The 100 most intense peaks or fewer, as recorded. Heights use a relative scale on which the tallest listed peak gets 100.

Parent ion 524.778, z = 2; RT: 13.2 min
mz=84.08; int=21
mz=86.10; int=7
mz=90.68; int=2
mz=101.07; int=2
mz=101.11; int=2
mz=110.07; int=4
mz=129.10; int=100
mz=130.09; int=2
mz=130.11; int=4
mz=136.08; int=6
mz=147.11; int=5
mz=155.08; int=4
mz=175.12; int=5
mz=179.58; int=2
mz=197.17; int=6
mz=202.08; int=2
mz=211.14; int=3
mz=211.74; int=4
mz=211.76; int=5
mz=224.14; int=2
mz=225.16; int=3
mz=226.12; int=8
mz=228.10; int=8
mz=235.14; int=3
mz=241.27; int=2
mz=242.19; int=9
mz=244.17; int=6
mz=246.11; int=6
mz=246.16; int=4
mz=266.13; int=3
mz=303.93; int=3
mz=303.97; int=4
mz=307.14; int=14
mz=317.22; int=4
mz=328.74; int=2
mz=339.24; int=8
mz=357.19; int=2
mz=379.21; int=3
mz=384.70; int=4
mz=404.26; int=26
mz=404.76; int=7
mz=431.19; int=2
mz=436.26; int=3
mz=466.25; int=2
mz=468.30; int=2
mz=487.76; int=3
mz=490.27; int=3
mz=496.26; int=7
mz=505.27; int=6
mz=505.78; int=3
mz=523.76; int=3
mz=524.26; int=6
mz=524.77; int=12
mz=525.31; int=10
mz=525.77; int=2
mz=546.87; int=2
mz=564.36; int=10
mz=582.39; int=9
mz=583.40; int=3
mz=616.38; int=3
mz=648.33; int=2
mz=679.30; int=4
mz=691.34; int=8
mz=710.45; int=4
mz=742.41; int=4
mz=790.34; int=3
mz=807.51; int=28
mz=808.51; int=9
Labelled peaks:
y1 147.11
y2 307.14
y6 679.30
b2 242.19
b7 742.41
y1-H2O 129.10
y1-NH3 130.09
y7-NH3 790.34
b2-NH3 225.16
a1 101.11
K-NH3 immonium 84.08
L/I immonium 86.10
Q immonium 101.07
y1-H2O isotope 130.11
Candidates:
1. KIQSLGDC(cam)K 0.90
Modified residues: carbamidomethylation on C8
Chemical formula: C43H77N13O15S
Monoisotopic mass: 1047.5383 Da
Intensity explained: 38%
Bonds covered: 4 of 8
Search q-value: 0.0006
From protein: Alanine--tRNA ligase, cytoplasmic (Aars1, Q8BGQ7)
Protein positions: 396-404
Species: Mus musculus
Precursor neutral mass: 1047.541 Da
Stretches of unproven order: K1-I2, S4-D7

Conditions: This sample is of Mus musculus origin. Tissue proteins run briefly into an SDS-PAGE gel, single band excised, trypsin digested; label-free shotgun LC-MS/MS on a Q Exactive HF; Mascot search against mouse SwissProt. Digestion protease: trypsin. Instrument: Q Exactive HF; fragmentation: HCD.